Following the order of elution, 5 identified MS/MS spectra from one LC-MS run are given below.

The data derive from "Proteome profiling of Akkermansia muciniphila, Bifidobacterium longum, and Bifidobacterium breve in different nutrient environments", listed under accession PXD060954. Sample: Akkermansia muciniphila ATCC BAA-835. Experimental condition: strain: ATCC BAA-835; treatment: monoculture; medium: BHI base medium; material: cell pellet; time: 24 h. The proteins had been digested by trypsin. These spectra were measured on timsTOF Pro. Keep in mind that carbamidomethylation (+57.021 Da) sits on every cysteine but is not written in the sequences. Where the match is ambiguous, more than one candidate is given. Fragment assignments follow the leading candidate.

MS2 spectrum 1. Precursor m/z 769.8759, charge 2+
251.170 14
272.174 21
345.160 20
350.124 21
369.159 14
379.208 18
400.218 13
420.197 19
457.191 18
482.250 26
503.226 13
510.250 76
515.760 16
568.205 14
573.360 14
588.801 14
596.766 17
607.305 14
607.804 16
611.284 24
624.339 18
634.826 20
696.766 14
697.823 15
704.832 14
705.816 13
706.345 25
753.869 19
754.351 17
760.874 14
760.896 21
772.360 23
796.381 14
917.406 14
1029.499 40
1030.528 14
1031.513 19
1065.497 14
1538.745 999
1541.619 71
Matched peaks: y9 = 1029.499, b4 = 379.208, b5 = 510.250, b6 = 607.305, b11(2+) = 596.766, a5 = 482.250, precursor-18(2+) = 760.874, precursor = 1538.745
Rank 1: HLAGMPPTEEEISK, probability 90%
Modified residues: none | Backbone bonds with an ion: 4 of 13 | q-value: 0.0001

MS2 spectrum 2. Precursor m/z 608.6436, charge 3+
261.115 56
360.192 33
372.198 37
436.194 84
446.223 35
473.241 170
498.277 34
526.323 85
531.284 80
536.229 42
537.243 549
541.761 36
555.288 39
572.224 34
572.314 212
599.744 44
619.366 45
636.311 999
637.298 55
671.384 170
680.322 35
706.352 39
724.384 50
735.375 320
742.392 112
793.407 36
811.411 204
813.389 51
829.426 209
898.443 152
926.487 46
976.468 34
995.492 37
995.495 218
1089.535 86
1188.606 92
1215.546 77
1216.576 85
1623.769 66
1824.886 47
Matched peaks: y3 = 436.194, y4 = 537.243, y5 = 636.311, y6 = 735.375, y7 = 898.443, y8 = 995.495, y9(2+) = 541.761, y12(2+) = 706.352, b5 = 526.323, b7 = 742.392, b8 = 829.426, b9 = 926.487, b10 = 1089.535, b11 = 1188.606, y3-64 = 372.198, y5-64 = 572.314, y6-64 = 671.384, b7-18 = 724.384, b8-18 = 811.411, internal PYV = 360.192
Rank 1: IGIEITDSPYVVTNM(ox)R, probability 99%
Modified residues: oxidation on M15 | Backbone bonds with an ion: 9 of 15 | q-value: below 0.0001

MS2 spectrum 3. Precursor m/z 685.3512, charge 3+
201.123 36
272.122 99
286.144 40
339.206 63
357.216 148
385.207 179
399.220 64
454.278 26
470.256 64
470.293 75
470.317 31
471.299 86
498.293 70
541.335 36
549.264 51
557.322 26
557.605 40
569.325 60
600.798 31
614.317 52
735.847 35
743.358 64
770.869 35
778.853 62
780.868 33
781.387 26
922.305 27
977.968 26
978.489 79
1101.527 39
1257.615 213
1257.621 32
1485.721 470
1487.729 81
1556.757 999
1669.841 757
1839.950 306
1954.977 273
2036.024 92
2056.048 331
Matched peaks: y5 = 549.264, y10 = 1101.527, y11(2+) = 600.798, y12 = 1257.621, y14 = 1485.721, y14(2+) = 743.358, y15 = 1556.757, y16 = 1669.841, y18 = 1839.950, y19 = 1954.977, b3 = 272.122, b4 = 385.207, b5 = 498.293, b6 = 569.325, a5 = 470.293, a6 = 541.335, internal DGLL = 399.220
Rank 1: VDGLLADLGVSSHQLDTASR, probability 99%
Modified residues: none | Backbone bonds with an ion: 10 of 19 | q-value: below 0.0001

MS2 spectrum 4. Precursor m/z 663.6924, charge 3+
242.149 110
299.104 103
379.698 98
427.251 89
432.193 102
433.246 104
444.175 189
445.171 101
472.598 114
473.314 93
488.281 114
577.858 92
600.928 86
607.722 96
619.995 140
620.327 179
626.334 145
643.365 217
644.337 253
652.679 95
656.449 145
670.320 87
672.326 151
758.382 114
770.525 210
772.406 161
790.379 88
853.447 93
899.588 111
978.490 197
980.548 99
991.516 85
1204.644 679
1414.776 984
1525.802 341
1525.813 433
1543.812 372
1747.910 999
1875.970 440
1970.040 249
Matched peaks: y5 = 643.365, y6 = 758.382, y6(2+) = 379.698, y10 = 1204.644, y12 = 1414.776, y13 = 1543.812, y13(2+) = 772.406, y15 = 1747.910, y16 = 1875.970, b2 = 242.149, b6 = 672.326, y5-17 = 626.334, y13-18 = 1525.813, a6 = 644.337
Rank 1: LQGFEPILLGYDHFLAR, probability 99%
Modified residues: none | Backbone bonds with an ion: 8 of 16 | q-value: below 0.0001

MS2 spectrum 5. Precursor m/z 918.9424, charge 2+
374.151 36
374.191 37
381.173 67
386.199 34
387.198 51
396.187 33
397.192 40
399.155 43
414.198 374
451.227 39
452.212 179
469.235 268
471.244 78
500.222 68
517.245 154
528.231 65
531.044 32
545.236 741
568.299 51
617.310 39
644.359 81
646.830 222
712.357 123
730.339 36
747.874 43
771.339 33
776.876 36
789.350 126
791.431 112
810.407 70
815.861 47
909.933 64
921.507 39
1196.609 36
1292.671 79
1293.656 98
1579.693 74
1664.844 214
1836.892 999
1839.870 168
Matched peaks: y7 = 791.431, y11 = 1292.671, y11(2+) = 646.830, y12(2+) = 712.357, y13(2+) = 747.874, y15 = 1664.844, b5 = 414.198, b6 = 545.236, b8 = 789.350, b5-18 = 396.187, b8-18 = 771.339, a6 = 517.245, precursor-18(2+) = 909.933, precursor = 1836.892
Rank 1: GDLGAMPFEQFADLVAR, probability 90%
Modified residues: none | Backbone bonds with an ion: 6 of 16 | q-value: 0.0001